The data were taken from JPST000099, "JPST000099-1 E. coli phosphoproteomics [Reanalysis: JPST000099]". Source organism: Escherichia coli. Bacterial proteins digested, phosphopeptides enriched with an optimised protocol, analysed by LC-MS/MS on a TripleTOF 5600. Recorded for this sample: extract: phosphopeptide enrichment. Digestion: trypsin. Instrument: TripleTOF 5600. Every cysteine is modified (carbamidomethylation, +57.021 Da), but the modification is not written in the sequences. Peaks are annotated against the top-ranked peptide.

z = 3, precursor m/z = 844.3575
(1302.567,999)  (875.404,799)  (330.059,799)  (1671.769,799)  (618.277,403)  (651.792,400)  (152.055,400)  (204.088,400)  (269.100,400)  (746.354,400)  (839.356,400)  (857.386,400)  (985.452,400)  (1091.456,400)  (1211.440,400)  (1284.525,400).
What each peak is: 618.277 y_6; 651.792 y_12++; 746.354 y_7; 857.386 y_8-H2O; 875.404 y_8; 1091.456 y_10; 1284.525 y_12-H2O; 1302.567 y_12
Candidate: DEPTQSSDPGSQPNSEEQAGGEER
Posterior probability: 60%
Alternative assignments: n/a